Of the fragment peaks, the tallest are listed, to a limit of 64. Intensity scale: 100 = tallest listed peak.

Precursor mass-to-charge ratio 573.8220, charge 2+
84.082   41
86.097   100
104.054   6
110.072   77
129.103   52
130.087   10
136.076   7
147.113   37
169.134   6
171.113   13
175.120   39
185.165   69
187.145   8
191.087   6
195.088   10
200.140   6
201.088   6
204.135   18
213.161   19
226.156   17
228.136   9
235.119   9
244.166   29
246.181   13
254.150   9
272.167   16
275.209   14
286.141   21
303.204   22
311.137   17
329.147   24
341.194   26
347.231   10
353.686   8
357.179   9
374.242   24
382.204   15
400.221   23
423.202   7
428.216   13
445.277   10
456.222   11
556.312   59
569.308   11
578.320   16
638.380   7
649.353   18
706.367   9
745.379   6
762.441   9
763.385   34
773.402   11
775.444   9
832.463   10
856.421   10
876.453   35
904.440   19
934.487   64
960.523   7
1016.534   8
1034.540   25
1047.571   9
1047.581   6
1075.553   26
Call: VLGDLASTDKK
Match confidence: 0.99
Alternative assignments: none
Precursor mass error: +0.2 ppm
Intensity explained: 38%
Cleavages seen: 7 of 10
Source protein: Lipoprotein (SRIMR7_16040, A0ABY3Z2C1)
Residues: 58-68
Taxon: Streptomyces rimosus
Precursor neutral mass: 1145.629 Da
Residues the ladder does not order: G3-D4, S7-D9
Peak labels:
* 84.082 = K-NH3 immonium
* 86.097 = L/I immonium
* 129.103 = y1-H2O
* 130.087 = y1-NH3
* 147.113 = y1
* 185.165 = a2
* 213.161 = b2
* 275.209 = y2
* 286.141 = int. LGD
* 357.179 = int. GDLA
* 578.320 = y5
* 649.353 = y6
* 762.441 = y7
* 934.487 = y9
* 1047.571 = y10

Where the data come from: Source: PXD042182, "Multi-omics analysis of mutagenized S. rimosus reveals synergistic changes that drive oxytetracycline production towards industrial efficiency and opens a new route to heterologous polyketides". The analysed material came from Streptomyces rimosus subsp. rimosus. Digested with trypsin. MS/MS acquired on Q Exactive HF. Note that fragments of known charge are reported as if singly charged.